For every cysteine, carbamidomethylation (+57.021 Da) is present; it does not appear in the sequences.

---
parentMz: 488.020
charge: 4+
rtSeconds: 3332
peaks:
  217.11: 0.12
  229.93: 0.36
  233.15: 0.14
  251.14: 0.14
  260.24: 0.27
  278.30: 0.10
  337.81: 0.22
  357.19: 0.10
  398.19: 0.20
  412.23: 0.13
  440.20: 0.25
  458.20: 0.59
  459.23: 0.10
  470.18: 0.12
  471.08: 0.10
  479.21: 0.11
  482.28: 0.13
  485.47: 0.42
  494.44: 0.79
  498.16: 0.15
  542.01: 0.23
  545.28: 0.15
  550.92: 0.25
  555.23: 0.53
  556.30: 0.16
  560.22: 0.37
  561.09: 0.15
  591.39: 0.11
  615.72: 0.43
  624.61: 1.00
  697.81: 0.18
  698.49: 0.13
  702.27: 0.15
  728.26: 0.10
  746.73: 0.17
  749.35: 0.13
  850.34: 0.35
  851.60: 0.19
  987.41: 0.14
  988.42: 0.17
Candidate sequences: {"TKIDPFFLHTFDNIIK": "99%"}
Modifications: none
Formula: C94H141N21O24
Monoisotopic mass: 1948.0458 Da
Share of listed intensity explained: 60%
Cleavages seen: 8 of 15
Protein: Carbamoyl phosphate synthase arginine-specific large chain (carB, P18185)
Location: 452-467
Organism: Bacillus subtilis
Ion assignments: 624.61 y10^2 | 494.44 y8^2 | 458.20 b4 | 555.23 b5 | 229.93 b2 or b4^2 | 850.34 y7 | 260.24 y2 | 550.92 y9^2 | 440.20 b4-H2O | 697.81 y11^2 | 746.73 y12^2 | 556.30 b5 isotope | 702.27 b6 | 498.16 y12^3 | 987.41 y8 | 749.35 y6 | 470.18 y4-NH3 | 278.30 b5^2 | 459.23 b4 isotope

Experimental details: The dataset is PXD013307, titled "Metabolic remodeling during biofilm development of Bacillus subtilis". Organism: Bacillus subtilis subsp. subtilis NCIB 3610 = ATCC 6051 = DSM 10. Recorded for this sample: strain: NCIB 3610; material: pellicle biofilm cells; time: 32 h. The digesting enzyme was trypsin. Fragmentation method: HCD. MS2 resolution: low (0.5 m/z tolerance).